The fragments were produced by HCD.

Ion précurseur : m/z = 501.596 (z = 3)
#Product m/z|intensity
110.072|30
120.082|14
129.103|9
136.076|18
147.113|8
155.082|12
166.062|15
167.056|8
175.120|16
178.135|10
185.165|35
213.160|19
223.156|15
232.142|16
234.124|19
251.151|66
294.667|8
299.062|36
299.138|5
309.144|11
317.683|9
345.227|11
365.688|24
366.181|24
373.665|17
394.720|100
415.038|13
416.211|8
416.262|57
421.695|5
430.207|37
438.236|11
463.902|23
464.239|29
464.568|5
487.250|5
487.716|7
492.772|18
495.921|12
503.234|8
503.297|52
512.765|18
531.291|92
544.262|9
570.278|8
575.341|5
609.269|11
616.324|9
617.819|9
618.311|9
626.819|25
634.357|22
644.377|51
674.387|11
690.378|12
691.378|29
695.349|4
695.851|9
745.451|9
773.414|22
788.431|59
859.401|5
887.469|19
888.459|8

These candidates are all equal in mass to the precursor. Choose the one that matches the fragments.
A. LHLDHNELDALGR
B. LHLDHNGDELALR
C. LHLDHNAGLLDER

Which one? A, LHLDHNELDALGR. b and y ions matched: 18 for A, 10 for B and 10 for C.

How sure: 0.99
Matched peaks: 110.072 = H immonium, 175.120 = y1, 223.156 = a2, 232.142 = y2, 251.151 = b2, 345.227 = y3, 365.688 = b6 2+, 366.181 = HLD internal, 416.262 = y4, 421.695 = b7-NH3 2+, 430.207 = b7 2+, 463.902 = y12 3+, 464.239 = y12 3+ isotope, 495.921 = p-NH3 3+, 512.765 = y9 2+, 531.291 = y5, 544.262 = b9 2+, 570.278 = y10 2+, 616.324 = b5, 617.819 = y11-H2O 2+, 618.311 = y11-NH3 2+, 626.819 = y11 2+, 644.377 = y6, 695.349 = y12 2+, 773.414 = y7, 859.401 = b7, 887.469 = y8